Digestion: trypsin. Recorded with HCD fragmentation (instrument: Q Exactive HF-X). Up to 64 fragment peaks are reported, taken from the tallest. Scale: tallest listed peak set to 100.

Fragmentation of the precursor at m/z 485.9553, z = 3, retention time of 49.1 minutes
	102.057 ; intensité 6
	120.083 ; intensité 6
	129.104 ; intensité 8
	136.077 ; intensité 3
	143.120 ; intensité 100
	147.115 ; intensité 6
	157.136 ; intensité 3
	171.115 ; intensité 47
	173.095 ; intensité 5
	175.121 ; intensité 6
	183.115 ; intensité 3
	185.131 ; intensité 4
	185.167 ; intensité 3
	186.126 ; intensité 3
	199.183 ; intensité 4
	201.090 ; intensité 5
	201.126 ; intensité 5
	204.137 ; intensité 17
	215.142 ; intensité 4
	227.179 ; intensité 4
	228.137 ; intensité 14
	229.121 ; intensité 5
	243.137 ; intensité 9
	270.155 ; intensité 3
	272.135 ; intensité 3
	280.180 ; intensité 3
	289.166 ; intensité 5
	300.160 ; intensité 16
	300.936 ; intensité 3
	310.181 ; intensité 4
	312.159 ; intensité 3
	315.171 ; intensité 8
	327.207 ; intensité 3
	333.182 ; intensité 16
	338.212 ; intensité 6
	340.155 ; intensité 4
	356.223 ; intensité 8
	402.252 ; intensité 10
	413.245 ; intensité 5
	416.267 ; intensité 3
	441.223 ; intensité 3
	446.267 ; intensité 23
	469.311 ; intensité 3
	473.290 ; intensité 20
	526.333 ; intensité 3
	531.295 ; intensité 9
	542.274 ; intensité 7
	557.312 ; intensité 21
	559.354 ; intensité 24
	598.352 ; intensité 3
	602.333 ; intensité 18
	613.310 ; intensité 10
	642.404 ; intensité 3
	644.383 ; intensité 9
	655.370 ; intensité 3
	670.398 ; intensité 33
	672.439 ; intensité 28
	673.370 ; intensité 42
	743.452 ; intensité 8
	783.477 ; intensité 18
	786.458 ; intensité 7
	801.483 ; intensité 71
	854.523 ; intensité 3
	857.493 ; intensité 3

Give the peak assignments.
y1: 175.121
y2: 289.166
y3: 402.252
y4: 473.290
y5: 602.333
y6: 673.370
y7: 786.458
b2: 186.126
b6: 557.312
b7: 670.398
b8: 783.477
b9: 854.523
y13-H2O 2+: 655.370
b6-H2O 2+: 270.155
a7: 642.404
Imm-E: 102.057

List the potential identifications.
KGVGSQLIAEALNR
How sure: near certain
Probable co-eluting peptide: AVELLLEGK, 2+, precursor 486.30. Ions: y1 147.115, b2 171.115, y2 204.137, b3 300.160, y3 333.182, b4 413.245, y4 446.267, b5 526.333, y5 559.354, y6 672.439, y7 801.483